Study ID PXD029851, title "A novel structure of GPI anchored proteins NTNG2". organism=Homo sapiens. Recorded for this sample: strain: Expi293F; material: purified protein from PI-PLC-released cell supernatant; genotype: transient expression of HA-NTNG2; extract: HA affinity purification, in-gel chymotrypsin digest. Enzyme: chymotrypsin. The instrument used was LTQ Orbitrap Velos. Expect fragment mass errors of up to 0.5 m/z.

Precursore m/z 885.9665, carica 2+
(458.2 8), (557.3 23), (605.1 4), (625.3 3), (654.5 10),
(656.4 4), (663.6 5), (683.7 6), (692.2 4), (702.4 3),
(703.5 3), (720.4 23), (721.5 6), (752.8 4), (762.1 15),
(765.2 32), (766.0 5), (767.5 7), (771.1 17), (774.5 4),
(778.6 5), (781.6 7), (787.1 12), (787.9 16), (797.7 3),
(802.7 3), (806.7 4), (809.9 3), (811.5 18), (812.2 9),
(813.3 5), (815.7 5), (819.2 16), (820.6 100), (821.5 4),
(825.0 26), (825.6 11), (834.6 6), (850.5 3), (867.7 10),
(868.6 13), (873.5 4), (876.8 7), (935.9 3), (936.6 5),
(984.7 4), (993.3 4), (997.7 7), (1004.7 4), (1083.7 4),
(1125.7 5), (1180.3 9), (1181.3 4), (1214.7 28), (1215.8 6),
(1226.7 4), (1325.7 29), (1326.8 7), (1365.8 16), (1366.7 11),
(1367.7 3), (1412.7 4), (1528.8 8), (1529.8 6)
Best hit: RGEDVPLTEQTVSQVL [99%]
Precursor mass error: +1.4 ppm
Precursor neutral mass: 1769.918 Da
Stretches of unproven order: R1-D4
Ions assigned: 458.2 -> b4 | 557.3 -> b5 | 654.5 -> b6 | 762.1 -> b14-H2O++ | 767.5 -> b7 | 771.1 -> b14++ | 774.5 -> y7 | 820.6 -> b15++ | 850.5 -> b8-H2O | 868.6 -> b8 | 997.7 -> b9 | 1004.7 -> y9 | 1125.7 -> b10 | 1214.7 -> y11 | 1215.8 -> y11 13C | 1226.7 -> b11 | 1325.7 -> b12 | 1326.8 -> b12 13C | 1412.7 -> b13